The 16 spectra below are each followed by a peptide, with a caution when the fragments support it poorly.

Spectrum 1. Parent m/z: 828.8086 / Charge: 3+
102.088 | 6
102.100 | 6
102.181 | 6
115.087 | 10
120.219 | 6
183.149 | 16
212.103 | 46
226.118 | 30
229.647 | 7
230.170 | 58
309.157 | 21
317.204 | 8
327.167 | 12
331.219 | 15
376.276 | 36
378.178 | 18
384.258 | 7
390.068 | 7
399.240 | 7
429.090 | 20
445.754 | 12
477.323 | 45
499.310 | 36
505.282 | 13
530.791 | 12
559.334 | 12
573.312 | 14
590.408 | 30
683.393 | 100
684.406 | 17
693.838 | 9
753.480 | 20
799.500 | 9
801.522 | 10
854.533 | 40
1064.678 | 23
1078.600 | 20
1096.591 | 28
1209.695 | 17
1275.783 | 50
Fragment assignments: 376.276 -> y1 | 477.323 -> y2 | 590.408 -> y3 | 753.480 -> y4 | 331.219 -> b1 | 499.310 -> b3 | 683.393 -> b5 | 1096.591 -> b9 | 212.103 -> int PN | 226.118 -> int PQ | 309.157 -> int PNP | 327.167 -> int PQT | 230.170 -> cleaved tag
Peptide candidates: {"[+229.1629]-TPAPSPQTSIPNPITYLTK[+229.1629]": "99%"}
Mods: a TMT 6/10/11-plex tag on the N-terminus and a TMT 6/10/11-plex tag on K19
Protein: NADH dehydrogenase [ubiquinone] 1 beta subcomplex subunit 10 (Ndufb10, A6HCX0)

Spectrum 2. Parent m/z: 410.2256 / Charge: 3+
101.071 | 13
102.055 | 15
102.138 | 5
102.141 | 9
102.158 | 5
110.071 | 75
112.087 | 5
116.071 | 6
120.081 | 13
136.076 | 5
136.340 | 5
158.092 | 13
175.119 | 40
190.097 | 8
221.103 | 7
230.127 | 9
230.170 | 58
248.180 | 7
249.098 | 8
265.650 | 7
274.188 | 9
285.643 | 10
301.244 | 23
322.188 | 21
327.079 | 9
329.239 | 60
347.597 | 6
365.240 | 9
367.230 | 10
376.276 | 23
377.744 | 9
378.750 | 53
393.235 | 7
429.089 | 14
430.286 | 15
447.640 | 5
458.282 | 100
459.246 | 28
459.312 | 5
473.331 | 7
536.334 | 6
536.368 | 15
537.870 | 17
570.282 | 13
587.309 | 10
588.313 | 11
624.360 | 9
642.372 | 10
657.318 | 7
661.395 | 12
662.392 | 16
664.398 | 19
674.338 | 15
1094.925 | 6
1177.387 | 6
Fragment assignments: 175.119 -> y1 | 322.188 -> y2 | 459.246 -> y3 | 230.127 -> y3++ | 587.309 -> y4 | 674.338 -> y5 | 329.239 -> b1 | 458.282 -> b2 | 642.372 -> b4 | 158.092 -> y1-NH3 | 570.282 -> y4-NH3 | 285.643 -> y4-NH3++ | 657.318 -> y5-NH3 | 624.360 -> b4-H2O | 301.244 -> a1 | 430.286 -> a2 | 101.071 -> immonium Q | 102.055 -> immonium E | 110.071 -> immonium H | 112.087 -> immonium R-NH3 | 120.081 -> immonium F | 230.170 -> cleaved tag
Peptide candidates: {"[+229.1629]-VEPSQHFR": "99%"}
Mods: a TMT 6/10/11-plex tag on the N-terminus
Protein: Lamina-associated polypeptide 2, isoform beta (Tmpo, Q62733)

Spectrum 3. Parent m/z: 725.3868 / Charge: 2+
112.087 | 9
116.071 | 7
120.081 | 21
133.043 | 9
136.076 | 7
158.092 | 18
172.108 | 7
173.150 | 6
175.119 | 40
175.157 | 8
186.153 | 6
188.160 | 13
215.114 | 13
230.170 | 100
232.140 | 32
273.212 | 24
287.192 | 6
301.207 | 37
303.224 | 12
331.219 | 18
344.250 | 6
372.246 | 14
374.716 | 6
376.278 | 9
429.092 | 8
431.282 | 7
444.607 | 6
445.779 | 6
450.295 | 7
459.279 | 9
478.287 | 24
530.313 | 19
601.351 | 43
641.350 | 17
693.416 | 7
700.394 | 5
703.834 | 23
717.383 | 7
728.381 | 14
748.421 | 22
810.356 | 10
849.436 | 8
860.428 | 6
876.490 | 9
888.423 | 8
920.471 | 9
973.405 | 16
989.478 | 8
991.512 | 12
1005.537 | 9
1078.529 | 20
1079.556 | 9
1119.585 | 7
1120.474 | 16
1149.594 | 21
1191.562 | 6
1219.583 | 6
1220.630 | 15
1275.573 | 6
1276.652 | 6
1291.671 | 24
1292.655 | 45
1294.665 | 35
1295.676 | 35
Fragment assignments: 175.119 -> y1 | 232.140 -> y2 | 849.436 -> y7 | 920.471 -> y8 | 991.512 -> y9 | 1078.529 -> y10 | 301.207 -> b1 | 372.246 -> b2 | 459.279 -> b3 | 530.313 -> b4 | 601.351 -> b5 | 748.421 -> b6 | 876.490 -> b7 | 1005.537 -> b8 | 1119.585 -> b9 | 158.092 -> y1-NH3 | 215.114 -> y2-NH3 | 273.212 -> a1 | 344.250 -> a2 | 431.282 -> a3 | 112.087 -> immonium R-NH3 | 120.081 -> immonium F | 230.170 -> cleaved tag
Peptide candidates: {"[+229.1629]-AASAAFQENVGR": "99%"}
Mods: a TMT 6/10/11-plex tag on the N-terminus

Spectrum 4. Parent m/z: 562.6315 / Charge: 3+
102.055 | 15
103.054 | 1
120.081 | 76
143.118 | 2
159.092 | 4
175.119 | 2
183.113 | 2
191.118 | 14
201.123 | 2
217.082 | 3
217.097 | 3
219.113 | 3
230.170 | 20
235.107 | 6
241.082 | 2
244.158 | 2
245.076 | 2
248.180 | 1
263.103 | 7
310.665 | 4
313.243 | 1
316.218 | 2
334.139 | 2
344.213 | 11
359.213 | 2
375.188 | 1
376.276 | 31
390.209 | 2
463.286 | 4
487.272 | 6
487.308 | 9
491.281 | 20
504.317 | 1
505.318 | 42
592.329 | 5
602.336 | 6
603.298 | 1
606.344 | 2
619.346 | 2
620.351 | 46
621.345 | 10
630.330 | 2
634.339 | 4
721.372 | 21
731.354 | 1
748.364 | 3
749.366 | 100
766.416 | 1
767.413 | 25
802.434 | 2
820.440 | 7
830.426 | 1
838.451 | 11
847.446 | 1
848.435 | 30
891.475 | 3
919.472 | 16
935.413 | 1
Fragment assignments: 376.276 -> y1 | 505.318 -> y2 | 620.351 -> y3 | 767.413 -> y4 | 838.451 -> y5 | 344.213 -> b1 | 491.281 -> b2 | 749.366 -> b4 | 848.435 -> b5 | 919.472 -> b6 | 487.308 -> y2-H2O | 244.158 -> y2-H2O++ | 602.336 -> y3-H2O | 820.440 -> y5-H2O | 603.298 -> b3-NH3 | 731.354 -> b4-H2O | 830.426 -> b5-H2O | 316.218 -> a1 | 463.286 -> a2 | 592.329 -> a3 | 721.372 -> a4 | 891.475 -> a6 | 191.118 -> int AF-CO | 217.082 -> int DE-CO | 219.113 -> int AF | 235.107 -> int FD-CO | 245.076 -> int DE | 263.103 -> int FD | 334.139 -> int AFD | 102.055 -> immonium E | 120.081 -> immonium F | 230.170 -> cleaved tag
Peptide candidates: {"[+229.1629]-NFEEVAFDEK[+229.1629]": "99%"}
Mods: a TMT 6/10/11-plex tag on the N-terminus and a TMT 6/10/11-plex tag on K10
Protein: Protein disulfide-isomerase (P4hb, P04785)

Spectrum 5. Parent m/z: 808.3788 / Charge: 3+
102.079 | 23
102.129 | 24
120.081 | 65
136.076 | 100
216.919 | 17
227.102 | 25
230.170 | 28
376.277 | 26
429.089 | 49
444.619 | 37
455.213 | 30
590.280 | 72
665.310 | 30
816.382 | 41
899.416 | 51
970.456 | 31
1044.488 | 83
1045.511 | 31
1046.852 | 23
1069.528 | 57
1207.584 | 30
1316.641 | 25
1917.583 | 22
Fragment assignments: 665.310 -> y6 | 899.416 -> y8 | 970.456 -> y9 | 1069.528 -> y10 | 590.280 -> b3 | 816.382 -> b5 | 1044.488 -> b7 | 1207.584 -> b8 | 120.081 -> immonium F | 136.076 -> immonium Y | 230.170 -> cleaved tag
Peptide candidates: {"[+229.1629]-EAC[+57.0215]PELDYFVAFSSVSC[+57.0215]GR": "90%"}
Mods: a TMT 6/10/11-plex tag on the N-terminus, carbamidomethylation on C3 and carbamidomethylation on C17
Protein: Fatty acid synthase (Fasn, P12785)

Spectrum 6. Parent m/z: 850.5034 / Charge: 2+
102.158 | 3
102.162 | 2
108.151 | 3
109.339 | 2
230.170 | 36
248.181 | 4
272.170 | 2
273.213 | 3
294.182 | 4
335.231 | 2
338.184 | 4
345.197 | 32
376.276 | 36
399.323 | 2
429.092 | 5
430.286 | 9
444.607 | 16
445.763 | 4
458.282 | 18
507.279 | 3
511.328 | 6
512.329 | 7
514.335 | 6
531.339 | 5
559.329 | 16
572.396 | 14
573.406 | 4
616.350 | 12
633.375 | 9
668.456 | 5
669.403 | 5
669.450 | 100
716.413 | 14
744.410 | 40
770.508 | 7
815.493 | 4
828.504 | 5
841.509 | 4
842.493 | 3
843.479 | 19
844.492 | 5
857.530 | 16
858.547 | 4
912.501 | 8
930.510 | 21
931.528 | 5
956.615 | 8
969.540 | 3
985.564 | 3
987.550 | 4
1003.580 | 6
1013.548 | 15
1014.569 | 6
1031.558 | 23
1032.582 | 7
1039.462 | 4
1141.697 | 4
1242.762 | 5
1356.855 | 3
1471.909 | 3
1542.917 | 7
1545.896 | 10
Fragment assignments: 376.276 -> y1 | 572.396 -> y3 | 669.450 -> y4 | 857.530 -> y6 | 345.197 -> b1 | 458.282 -> b2 | 559.329 -> b3 | 616.350 -> b4 | 744.410 -> b5 | 843.479 -> b6 | 930.510 -> b7 | 1031.558 -> b8 | 669.403 -> y11-H2O++ | 912.501 -> b7-H2O | 1013.548 -> b8-H2O | 430.286 -> a2 | 531.339 -> a3 | 716.413 -> a5 | 294.182 -> int PPV | 230.170 -> cleaved tag
Peptide candidates: {"[+229.1629]-DLTGQVSTPPVK[+229.1629]": "99%"}
Mods: a TMT 6/10/11-plex tag on the N-terminus and a TMT 6/10/11-plex tag on K12
Protein: Microtubule-associated protein 1B (Map1b, P15205)

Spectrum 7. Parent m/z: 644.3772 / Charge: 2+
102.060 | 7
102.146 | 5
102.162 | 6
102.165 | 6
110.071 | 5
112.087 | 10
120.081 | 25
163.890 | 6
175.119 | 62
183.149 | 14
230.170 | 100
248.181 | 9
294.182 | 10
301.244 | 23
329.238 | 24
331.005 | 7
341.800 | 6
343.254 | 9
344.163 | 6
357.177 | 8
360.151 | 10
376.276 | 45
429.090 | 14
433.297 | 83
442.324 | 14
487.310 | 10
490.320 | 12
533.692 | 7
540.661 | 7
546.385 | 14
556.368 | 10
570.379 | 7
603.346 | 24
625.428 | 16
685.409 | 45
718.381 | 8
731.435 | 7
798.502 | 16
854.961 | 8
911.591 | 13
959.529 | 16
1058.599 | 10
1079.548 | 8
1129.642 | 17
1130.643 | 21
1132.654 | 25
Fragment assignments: 175.119 -> y1 | 603.346 -> y5 | 718.381 -> y6 | 959.529 -> y8 | 329.238 -> b1 | 442.324 -> b2 | 570.379 -> b3 | 685.409 -> b4 | 798.502 -> b5 | 911.591 -> b6 | 360.151 -> y3-NH3 | 301.244 -> a1 | 357.177 -> int LQD | 112.087 -> immonium R-NH3 | 230.170 -> cleaved tag
Peptide candidates: {"[+229.1629]-VLQDLLSDR": "99%"}
Mods: a TMT 6/10/11-plex tag on the N-terminus

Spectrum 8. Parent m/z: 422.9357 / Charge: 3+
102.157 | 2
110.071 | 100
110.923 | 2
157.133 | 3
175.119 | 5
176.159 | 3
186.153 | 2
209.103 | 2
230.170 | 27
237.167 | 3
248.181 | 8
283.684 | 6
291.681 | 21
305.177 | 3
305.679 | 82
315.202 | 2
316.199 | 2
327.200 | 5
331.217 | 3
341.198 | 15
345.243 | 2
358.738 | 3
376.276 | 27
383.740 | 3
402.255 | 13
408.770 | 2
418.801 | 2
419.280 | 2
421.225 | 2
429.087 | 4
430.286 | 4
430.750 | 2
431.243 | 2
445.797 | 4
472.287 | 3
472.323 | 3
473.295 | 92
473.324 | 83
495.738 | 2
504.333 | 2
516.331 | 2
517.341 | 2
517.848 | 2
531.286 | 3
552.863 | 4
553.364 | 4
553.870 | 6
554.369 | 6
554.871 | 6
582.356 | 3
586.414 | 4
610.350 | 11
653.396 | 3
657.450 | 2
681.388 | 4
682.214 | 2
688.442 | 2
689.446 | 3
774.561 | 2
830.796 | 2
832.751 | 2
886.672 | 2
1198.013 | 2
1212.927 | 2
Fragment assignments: 376.276 -> y1 | 473.324 -> y2 | 237.167 -> y2++ | 586.414 -> y3 | 657.450 -> y4 | 331.217 -> b1 | 402.255 -> b2 | 473.295 -> b3 | 610.350 -> b4 | 305.679 -> b4++ | 681.388 -> b5 | 341.198 -> b5++ | 582.356 -> a4 | 653.396 -> a5 | 209.103 -> int AH | 110.071 -> immonium H | 230.170 -> cleaved tag
Peptide candidates: {"[+229.1629]-TAAHAIPK[+229.1629]": "99%"}
Mods: a TMT 6/10/11-plex tag on the N-terminus and a TMT 6/10/11-plex tag on K8

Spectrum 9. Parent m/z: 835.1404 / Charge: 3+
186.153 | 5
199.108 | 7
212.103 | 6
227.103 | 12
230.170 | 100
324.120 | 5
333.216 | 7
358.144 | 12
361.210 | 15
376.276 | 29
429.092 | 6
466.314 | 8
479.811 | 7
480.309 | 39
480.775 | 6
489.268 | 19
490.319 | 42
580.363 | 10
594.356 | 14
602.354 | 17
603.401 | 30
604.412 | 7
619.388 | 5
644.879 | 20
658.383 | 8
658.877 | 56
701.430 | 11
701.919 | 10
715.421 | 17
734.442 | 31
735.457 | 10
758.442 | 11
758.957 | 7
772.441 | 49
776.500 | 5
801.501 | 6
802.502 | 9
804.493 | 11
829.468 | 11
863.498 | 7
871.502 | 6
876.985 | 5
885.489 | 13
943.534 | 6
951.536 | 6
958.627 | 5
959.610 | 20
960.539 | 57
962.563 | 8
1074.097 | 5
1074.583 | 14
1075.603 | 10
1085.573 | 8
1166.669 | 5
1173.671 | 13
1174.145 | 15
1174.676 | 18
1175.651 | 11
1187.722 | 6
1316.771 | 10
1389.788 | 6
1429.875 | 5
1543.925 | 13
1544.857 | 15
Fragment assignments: 376.276 -> y1 | 490.319 -> y2 | 603.401 -> y3 | 734.442 -> y4 | 960.539 -> y6 | 480.775 -> y6++ | 1074.583 -> y7 | 951.536 -> y12++ | 361.210 -> b1 | 489.268 -> b2 | 602.354 -> b3 | 959.610 -> b4 | 480.309 -> b4++ | 594.356 -> b6++ | 658.877 -> b7++ | 715.421 -> b8++ | 772.441 -> b9++ | 885.489 -> b11++ | 876.985 -> b11-NH3++ | 333.216 -> a1 | 829.468 -> precursor-NH3+++ | 199.108 -> int PE-CO | 212.103 -> int NP | 227.103 -> int PE | 358.144 -> int PME | 230.170 -> cleaved tag
Peptide candidates: {"[+229.1629]-MQLK[+229.1629]PMEINPEMLNK[+229.1629]": "99%"}
Mods: a TMT 6/10/11-plex tag on the N-terminus, a TMT 6/10/11-plex tag on K4 and a TMT 6/10/11-plex tag on K15
Protein: Ubiquitin carboxyl-terminal hydrolase isozyme L1 (Uchl1, Q00981)

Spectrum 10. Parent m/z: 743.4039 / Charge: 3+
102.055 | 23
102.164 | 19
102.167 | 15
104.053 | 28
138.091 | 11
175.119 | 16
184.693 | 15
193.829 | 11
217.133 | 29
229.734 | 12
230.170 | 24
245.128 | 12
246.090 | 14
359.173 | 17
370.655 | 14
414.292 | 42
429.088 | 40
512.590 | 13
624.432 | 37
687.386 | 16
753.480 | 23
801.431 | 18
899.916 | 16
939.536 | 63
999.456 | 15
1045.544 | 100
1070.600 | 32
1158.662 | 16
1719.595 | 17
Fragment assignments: 175.119 -> y1 | 687.386 -> y6 | 801.431 -> y7 | 1045.544 -> y9 | 414.292 -> b2 | 624.432 -> b4 | 753.480 -> b5 | 939.536 -> b7 | 217.133 -> int PF-CO | 245.128 -> int PF | 359.173 -> int PFN | 102.055 -> immonium E | 104.053 -> immonium M | 230.170 -> cleaved tag
Peptide candidates: {"[+229.1629]-IAPLEEGMLPFNLAEAQR": "90%"}
Mods: a TMT 6/10/11-plex tag on the N-terminus
Protein: Electrogenic aspartate/glutamate antiporter SLC25A13, mitochondrial (Slc25a13, F1LZW6)

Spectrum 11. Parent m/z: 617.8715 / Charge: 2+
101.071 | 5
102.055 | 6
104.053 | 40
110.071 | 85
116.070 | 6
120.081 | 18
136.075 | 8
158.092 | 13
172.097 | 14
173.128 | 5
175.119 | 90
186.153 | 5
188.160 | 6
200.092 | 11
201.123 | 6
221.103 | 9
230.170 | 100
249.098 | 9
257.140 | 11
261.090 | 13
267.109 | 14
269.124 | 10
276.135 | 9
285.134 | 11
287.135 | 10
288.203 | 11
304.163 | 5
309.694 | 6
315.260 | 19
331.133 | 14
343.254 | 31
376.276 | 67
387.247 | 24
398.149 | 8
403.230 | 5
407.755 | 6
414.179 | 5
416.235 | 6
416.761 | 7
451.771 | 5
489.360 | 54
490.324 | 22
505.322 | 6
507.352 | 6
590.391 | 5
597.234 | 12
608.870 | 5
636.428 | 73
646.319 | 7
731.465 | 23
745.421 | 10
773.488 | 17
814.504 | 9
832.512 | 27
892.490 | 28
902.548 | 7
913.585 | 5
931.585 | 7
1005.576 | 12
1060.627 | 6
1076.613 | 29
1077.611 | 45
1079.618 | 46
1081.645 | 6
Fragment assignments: 175.119 -> y1 | 304.163 -> y2 | 403.230 -> y3 | 745.421 -> y6 | 892.490 -> y7 | 343.254 -> b1 | 490.324 -> b2 | 731.465 -> b4 | 832.512 -> b5 | 931.585 -> b6 | 1060.627 -> b7 | 158.092 -> y1-NH3 | 287.135 -> y2-NH3 | 814.504 -> b5-H2O | 315.260 -> a1 | 590.391 -> a3 | 608.870 -> precursor-H2O++ | 101.071 -> immonium Q | 102.055 -> immonium E | 120.081 -> immonium F | 230.170 -> cleaved tag
Peptide candidates: {"[+229.1629]-LFQLTVER": "99%"}
Mods: a TMT 6/10/11-plex tag on the N-terminus

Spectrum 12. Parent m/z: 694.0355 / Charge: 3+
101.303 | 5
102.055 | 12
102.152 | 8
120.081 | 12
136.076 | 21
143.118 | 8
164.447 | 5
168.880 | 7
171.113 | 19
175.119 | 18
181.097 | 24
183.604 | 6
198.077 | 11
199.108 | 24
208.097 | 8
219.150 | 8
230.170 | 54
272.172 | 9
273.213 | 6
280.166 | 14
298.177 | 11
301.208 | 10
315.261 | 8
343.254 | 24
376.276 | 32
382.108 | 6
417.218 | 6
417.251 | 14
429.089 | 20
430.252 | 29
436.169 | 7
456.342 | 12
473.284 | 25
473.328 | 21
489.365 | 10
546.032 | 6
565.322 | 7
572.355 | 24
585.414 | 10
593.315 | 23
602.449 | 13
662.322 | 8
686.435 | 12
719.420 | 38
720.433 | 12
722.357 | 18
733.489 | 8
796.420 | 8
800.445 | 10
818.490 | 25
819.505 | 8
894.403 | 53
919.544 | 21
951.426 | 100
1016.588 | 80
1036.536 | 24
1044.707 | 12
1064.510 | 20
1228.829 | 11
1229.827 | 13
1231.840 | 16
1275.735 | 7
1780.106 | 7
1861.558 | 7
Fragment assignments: 175.119 -> y1 | 473.284 -> y5 | 572.355 -> y6 | 719.420 -> y7 | 818.490 -> y8 | 919.544 -> y9 | 1016.588 -> y10 | 301.208 -> b1 | 430.252 -> b2 | 593.315 -> b3 | 722.357 -> b4 | 894.403 -> b6 | 951.426 -> b7 | 1064.510 -> b8 | 273.213 -> a1 | 565.322 -> a3 | 143.118 -> int GI-CO | 171.113 -> int GI | 181.097 -> int PT-H2O | 199.108 -> int PT | 280.166 -> int PTV-H2O | 298.177 -> int PTV | 417.251 -> int VFVA | 102.055 -> immonium E | 120.081 -> immonium F | 136.076 -> immonium Y | 230.170 -> cleaved tag
Peptide candidates: {"[+229.1629]-AEYEGDGIPTVFVAVAGR": "99%"}
Mods: a TMT 6/10/11-plex tag on the N-terminus

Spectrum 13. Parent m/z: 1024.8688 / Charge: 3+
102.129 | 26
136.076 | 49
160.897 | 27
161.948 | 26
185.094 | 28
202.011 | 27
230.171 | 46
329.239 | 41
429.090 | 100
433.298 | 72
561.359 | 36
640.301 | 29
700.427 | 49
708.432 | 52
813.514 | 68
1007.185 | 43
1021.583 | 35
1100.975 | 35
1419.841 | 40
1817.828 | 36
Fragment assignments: 433.298 -> y2 | 561.359 -> y3 | 708.432 -> y4 | 1021.583 -> y7 | 700.427 -> b5 | 813.514 -> b6 | 136.076 -> immonium Y | 230.171 -> cleaved tag
Peptide candidates: {"[+229.1629]-TQLGAIYIDASC[+57.0215]LTWEGQQFQGK[+229.1629]": "60%"}

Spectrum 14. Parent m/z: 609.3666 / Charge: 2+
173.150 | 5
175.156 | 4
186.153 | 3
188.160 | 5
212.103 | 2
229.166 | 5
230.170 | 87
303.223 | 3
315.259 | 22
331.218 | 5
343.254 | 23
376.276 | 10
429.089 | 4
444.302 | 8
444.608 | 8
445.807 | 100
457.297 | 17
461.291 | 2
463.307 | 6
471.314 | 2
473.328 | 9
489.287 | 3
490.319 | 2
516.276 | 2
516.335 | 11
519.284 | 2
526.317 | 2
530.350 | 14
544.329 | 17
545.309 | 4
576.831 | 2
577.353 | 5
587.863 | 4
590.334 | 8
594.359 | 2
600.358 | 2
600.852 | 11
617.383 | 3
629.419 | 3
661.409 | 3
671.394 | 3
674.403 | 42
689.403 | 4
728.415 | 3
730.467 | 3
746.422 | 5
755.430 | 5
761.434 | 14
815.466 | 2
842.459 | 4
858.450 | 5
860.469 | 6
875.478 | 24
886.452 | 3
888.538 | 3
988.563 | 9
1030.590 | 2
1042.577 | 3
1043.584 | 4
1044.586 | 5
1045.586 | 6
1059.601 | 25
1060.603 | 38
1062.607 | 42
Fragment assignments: 376.276 -> y1 | 463.307 -> y2 | 577.353 -> y3 | 674.403 -> y4 | 761.434 -> y5 | 875.478 -> y6 | 343.254 -> b1 | 457.297 -> b2 | 544.329 -> b3 | 755.430 -> b5 | 842.459 -> b6 | 858.450 -> y6-NH3 | 526.317 -> b3-H2O | 315.259 -> a1 | 516.335 -> a3 | 600.358 -> precursor-H2O++ | 600.852 -> precursor-NH3++ | 230.170 -> cleaved tag
Peptide candidates: {"[+229.1629]-INSPNSK[+229.1629]": "99%"}
Mods: a TMT 6/10/11-plex tag on the N-terminus and a TMT 6/10/11-plex tag on K7

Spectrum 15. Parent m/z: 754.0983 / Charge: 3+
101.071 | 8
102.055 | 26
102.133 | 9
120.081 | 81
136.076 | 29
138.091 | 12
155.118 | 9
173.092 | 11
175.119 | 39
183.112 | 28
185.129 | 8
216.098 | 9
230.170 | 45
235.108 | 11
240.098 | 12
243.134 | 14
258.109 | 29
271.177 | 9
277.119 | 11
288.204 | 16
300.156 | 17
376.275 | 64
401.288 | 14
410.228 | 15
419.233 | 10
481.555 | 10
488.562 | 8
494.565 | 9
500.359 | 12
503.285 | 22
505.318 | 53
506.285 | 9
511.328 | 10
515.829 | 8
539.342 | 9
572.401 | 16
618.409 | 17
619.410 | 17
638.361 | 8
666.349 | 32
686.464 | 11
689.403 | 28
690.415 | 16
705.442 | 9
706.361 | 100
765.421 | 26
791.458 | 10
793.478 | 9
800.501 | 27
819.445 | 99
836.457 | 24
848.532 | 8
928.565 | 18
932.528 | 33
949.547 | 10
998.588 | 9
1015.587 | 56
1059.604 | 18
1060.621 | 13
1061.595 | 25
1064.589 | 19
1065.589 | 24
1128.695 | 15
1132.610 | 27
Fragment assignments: 175.119 -> y1 | 288.204 -> y2 | 401.288 -> y3 | 500.359 -> y4 | 686.464 -> y6 | 800.501 -> y7 | 928.565 -> y8 | 1015.587 -> y9 | 506.285 -> b2 | 706.361 -> b4 | 819.445 -> b5 | 932.528 -> b6 | 1132.610 -> b8 | 271.177 -> y2-NH3 | 185.129 -> int AI | 216.098 -> int SQ | 243.134 -> int EI | 101.071 -> immonium Q | 102.055 -> immonium E | 120.081 -> immonium F | 230.170 -> cleaved tag
Peptide candidates: {"[+229.1629]-FEAEILEAISQNSVVIIR": "99%"}
Mods: a TMT 6/10/11-plex tag on the N-terminus
Protein: ATP-dependent RNA helicase A (Dhx9, A0A8I6ABZ7)

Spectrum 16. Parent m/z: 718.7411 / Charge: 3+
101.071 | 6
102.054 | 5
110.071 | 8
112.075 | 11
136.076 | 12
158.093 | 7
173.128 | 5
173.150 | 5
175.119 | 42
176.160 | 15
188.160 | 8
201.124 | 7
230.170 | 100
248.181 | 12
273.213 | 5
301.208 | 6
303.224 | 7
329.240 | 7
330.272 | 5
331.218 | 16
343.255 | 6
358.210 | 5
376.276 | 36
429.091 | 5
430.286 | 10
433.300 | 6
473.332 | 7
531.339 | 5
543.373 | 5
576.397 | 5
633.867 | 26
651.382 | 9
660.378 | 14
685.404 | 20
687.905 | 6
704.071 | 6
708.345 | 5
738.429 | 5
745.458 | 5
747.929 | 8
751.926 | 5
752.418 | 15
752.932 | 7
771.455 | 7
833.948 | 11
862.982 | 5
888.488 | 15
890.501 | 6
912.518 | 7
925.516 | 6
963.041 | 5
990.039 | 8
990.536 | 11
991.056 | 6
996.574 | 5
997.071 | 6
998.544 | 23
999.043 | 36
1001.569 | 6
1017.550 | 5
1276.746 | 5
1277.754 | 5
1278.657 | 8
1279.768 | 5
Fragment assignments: 175.119 -> y1 | 651.382 -> y5 | 633.867 -> y8++ | 747.929 -> y10++ | 862.982 -> y12++ | 912.518 -> y13++ | 331.218 -> b1 | 430.286 -> b2 | 531.339 -> b3 | 660.378 -> b4 | 888.488 -> b6 | 1017.550 -> b7 | 687.905 -> b8++ | 752.418 -> b9++ | 833.948 -> b10++ | 890.501 -> b11++ | 990.536 -> b13++ | 158.093 -> y1-NH3 | 358.210 -> y3-NH3 | 303.224 -> a1 | 102.054 -> immonium E | 136.076 -> immonium Y | 230.170 -> cleaved tag
Peptide candidates: {"[+229.1629]-TVTEIDEK[+229.1629]EYISLR": "99%"}
Mods: a TMT 6/10/11-plex tag on the N-terminus and a TMT 6/10/11-plex tag on K8

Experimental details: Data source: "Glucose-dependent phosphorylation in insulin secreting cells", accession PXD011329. Sample species: Rattus norvegicus. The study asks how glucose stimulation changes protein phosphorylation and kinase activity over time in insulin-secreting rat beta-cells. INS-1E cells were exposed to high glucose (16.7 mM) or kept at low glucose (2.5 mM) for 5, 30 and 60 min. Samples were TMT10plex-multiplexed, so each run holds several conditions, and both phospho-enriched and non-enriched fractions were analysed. Protease: trypsin. Analysis was carried out on LTQ Orbitrap Elite.